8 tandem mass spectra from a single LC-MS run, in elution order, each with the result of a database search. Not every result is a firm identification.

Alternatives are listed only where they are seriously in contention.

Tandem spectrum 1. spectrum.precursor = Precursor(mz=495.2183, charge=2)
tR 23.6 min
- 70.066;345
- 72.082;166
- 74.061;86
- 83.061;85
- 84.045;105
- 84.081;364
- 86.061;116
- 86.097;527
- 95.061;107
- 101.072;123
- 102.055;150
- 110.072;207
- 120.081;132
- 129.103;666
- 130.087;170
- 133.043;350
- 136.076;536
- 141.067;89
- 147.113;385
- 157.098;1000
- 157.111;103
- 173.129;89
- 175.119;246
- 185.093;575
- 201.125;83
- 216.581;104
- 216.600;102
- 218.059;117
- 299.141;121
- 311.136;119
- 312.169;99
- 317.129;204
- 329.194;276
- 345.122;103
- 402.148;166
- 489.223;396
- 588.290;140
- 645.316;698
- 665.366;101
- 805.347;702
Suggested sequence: (+26)-SAC(cam)GVC(cam)PGR (prob. 85%)
Annotated peaks: 70.066 = imm(P) | 72.082 = imm(V) | 86.061 = a1 | 133.043 = imm(C(cam)) | 157.098 = a2 | 175.119 = y1 | 185.093 = b2 | 218.059 = internal C(cam)G | 312.169 = y3-NH3 | 317.129 = a3 | 329.194 = y3 | 345.122 = b3 | 402.148 = b4 | 489.223 = y4 | 588.290 = y5 | 645.316 = y6 | 805.347 = y7

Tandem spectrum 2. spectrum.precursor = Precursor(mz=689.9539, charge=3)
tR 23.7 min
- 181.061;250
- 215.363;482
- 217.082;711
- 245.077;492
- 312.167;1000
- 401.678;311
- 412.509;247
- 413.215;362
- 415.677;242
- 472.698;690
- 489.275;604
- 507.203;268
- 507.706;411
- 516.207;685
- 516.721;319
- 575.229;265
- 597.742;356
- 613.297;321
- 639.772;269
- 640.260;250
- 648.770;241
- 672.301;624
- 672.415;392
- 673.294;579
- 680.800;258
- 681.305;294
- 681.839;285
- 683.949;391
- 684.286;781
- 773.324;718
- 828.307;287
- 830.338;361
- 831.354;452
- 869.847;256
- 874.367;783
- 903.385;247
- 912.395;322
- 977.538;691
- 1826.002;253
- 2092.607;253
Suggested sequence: DEYERHNSYTC(cam)EATHK(fo) (prob. 90%)
Annotated peaks: 217.082 = a2 | 245.077 = b2 | 312.167 = y2 | 413.215 = y3 | 415.677 = b6²⁺ | 472.698 = b7²⁺ | 507.203 = b8-H2O²⁺ | 507.706 = b8-NH3²⁺ | 516.207 = b8²⁺ | 597.742 = b9²⁺ | 613.297 = y5 | 683.949 = parent-H2O³⁺ | 684.286 = parent-NH3³⁺ | 773.324 = y6 | 828.307 = b13²⁺ | 830.338 = b6 | 869.847 = b14-H2O²⁺ | 874.367 = y7 | 903.385 = y14-H2O²⁺ | 912.395 = y14²⁺

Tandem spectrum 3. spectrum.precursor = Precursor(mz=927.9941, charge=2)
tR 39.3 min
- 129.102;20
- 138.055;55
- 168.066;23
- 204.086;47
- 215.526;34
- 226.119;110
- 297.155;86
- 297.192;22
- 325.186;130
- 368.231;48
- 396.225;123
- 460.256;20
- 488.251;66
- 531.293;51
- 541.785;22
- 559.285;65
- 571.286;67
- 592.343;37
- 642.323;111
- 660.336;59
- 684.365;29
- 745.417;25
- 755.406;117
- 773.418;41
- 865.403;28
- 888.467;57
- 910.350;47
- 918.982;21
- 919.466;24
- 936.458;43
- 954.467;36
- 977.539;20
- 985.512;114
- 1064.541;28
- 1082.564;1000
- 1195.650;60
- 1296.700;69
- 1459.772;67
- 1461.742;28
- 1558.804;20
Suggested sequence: APQVYTIPPPKEQM(cam)AK (prob. 15%); else APQVYTIPPPKE(cam)QMAK (prob. 15%); else APQVYTIPPPK(cam)EQMAK (prob. 10%)
Annotated peaks, taking the likeliest candidate: 129.102 = y1-H2O | 226.119 = internal PQ | 297.155 = b3 | 325.186 = internal PQV | 368.231 = a4 | 396.225 = b4 | 488.251 = internal PQVY | 531.293 = a5 | 541.785 = y9²⁺ | 559.285 = b5 | 642.323 = b6-H2O | 660.336 = b6 | 755.406 = b7-H2O | 773.418 = b7 | 888.467 = y7 | 918.982 = parent-H2O²⁺ | 919.466 = parent-NH3²⁺ | 985.512 = y8 | 1064.541 = y9-H2O | 1082.564 = y9 | 1195.650 = y10 | 1296.700 = y11 | 1459.772 = y12

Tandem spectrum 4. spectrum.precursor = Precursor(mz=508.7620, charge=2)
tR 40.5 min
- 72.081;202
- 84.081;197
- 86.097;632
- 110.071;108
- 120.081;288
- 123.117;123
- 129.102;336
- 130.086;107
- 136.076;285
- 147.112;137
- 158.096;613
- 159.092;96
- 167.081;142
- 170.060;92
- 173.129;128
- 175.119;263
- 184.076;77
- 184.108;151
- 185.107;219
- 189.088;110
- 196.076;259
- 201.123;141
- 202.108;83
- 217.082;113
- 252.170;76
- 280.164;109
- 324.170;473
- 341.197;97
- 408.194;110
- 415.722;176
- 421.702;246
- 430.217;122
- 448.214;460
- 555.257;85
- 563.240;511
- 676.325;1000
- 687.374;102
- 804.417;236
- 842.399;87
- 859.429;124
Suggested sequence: (+26)-WKIDGSER (prob. 80%)
Annotated peaks: 84.081 = imm(K-NH3) | 86.097 = imm(L/I) | 159.092 = imm(W) | 175.119 = y1 | 185.107 = a1 | 189.088 = internal SE-CO | 217.082 = internal SE | 324.170 = b2-NH3 | 341.197 = b2 | 421.702 = b7²⁺ | 448.214 = y4 | 563.240 = y5 | 676.325 = y6 | 804.417 = y7 | 842.399 = b7

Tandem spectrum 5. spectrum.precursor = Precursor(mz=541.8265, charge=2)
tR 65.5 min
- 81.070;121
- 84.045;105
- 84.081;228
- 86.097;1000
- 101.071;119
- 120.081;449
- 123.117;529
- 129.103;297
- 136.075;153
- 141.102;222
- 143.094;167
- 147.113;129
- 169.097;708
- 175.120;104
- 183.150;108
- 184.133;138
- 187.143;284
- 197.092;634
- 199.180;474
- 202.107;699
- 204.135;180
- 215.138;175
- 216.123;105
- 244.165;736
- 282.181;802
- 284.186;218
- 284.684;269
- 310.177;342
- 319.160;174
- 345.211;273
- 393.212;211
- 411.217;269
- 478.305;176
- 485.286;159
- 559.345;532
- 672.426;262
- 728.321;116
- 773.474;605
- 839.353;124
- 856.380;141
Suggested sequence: D(-h2o)VLTITLTPK (prob. 90%)
Annotated peaks: 84.081 = imm(K-NH3) | 86.097 = imm(L/I) | 129.103 = y1-H2O | 147.113 = y1 | 169.097 = a2 | 187.143 = internal LT-CO | 197.092 = b2 | 215.138 = internal LT | 244.165 = y2 | 282.181 = a3 | 310.177 = b3 | 345.211 = y3 | 393.212 = b4-H2O | 411.217 = b4 | 559.345 = y5 | 672.426 = y6 | 773.474 = y7

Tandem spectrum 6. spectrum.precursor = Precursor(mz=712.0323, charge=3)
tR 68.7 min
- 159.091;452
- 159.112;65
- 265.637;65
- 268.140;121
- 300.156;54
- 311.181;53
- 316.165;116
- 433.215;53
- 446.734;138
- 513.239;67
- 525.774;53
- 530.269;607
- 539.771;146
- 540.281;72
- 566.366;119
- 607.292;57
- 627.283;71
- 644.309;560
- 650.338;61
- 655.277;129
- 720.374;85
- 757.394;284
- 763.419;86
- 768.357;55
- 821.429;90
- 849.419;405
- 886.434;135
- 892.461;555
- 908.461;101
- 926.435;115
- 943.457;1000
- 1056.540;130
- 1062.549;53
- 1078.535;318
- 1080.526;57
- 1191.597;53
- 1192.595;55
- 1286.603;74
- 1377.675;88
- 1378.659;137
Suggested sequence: (+26)-QRPGQGLEWIGEINPSNGR (prob. 80%)
Annotated peaks: 159.091 = imm(W) | 265.637 = y5²⁺ | 300.156 = internal GLE | 311.181 = b2 | 433.215 = y4 | 446.734 = b8²⁺ | 513.239 = y5-NH3 | 530.269 = y5 | 539.771 = b9²⁺ | 627.283 = y6-NH3 | 644.309 = y6 | 650.338 = b6 | 757.394 = y7 | 763.419 = b7 | 886.434 = y8 | 892.461 = b8 | 926.435 = y9-NH3 | 943.457 = y9 | 1056.540 = y10 | 1078.535 = b9 | 1377.675 = b12

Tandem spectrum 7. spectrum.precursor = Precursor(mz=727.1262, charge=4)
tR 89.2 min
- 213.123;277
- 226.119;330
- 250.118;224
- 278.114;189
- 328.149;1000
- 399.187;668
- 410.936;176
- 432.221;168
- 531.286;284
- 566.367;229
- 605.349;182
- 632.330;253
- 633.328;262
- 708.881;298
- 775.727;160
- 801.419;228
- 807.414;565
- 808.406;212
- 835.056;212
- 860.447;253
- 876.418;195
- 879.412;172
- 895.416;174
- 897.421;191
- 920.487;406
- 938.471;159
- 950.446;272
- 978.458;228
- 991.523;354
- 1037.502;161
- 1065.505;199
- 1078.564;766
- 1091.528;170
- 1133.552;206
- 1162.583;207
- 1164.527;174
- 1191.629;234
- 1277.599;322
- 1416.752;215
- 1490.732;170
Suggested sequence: (ac)-VADALANAAGHLDDLPGALSALSDLHAHK (prob. 40%)
Annotated peaks: 213.123 = b2 | 226.119 = internal PGA | 328.149 = b3 | 399.187 = b4 | 605.349 = y5 | 708.881 = y14²⁺ | 807.414 = y7 | 879.412 = b10-NH3 | 920.487 = y8 | 991.523 = y9 | 1078.564 = y10 | 1191.629 = y11 | 1416.752 = y14

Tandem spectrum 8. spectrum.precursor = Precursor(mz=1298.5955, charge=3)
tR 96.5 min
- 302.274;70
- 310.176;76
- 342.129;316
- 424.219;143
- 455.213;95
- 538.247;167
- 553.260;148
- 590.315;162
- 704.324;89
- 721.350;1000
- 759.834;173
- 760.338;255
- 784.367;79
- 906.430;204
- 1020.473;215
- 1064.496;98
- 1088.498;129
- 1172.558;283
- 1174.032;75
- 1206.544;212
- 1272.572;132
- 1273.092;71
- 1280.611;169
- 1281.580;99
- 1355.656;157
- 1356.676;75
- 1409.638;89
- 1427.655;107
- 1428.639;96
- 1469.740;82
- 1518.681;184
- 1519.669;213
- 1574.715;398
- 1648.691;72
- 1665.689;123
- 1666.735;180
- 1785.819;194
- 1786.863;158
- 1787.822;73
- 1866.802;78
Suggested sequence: DKVSLTC(cam)M(ox)ITDFFPEDITVEW(ox)QWNGQPAENYK (prob. 30%)
Annotated peaks: 310.176 = y2 | 342.129 = internal PED | 424.219 = y3 | 455.213 = internal PEDI | 553.260 = y4 | 704.324 = y6-NH3 | 721.350 = y6 | 759.834 = y12-H2O²⁺ | 760.338 = y12-NH3²⁺ | 906.430 = y8 | 1020.473 = y9 | 1206.544 = y10 | 1409.638 = b12-H2O | 1427.655 = b12 | 1428.639 = b23-H2O²⁺ | 1518.681 = y12-H2O | 1519.669 = y12-NH3 | 1574.715 = b13 | 1648.691 = y13-NH3

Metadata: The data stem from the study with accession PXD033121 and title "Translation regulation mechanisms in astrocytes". The origin of the sample is Mus musculus. Proteins were digested with trypsin. The mass spectrometer used was Q Exactive HF, with HCD as the fragmentation method.